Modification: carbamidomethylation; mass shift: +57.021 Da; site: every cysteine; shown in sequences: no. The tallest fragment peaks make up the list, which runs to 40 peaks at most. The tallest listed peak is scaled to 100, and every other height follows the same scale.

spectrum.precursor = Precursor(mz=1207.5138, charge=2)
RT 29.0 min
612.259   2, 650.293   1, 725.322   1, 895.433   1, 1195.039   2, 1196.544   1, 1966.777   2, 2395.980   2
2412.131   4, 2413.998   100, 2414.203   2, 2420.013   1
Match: GGLGYGYGGLGCGYGSYYGCGYR [60%]
Neutral mass: 2413.013 Da
Matched peaks:
612.259 → y5+
650.293 → b7-H2O+
725.322 → b8+
895.433 → b10+
1966.777 → y18+
2413.998 → precursor+

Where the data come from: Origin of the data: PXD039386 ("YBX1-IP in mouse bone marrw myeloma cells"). Source organism: Mus musculus. Sample conditions: material: bone marrow myeloma cells; treatment: immunoprecipitation with anti-YBX1 antibody; extract: YBX1 immunoprecipitate, in-gel trypsin digest. The peptides result from digestion with trypsin. Mass spectrometer: Q Exactive HF. Fragmentation method: CID.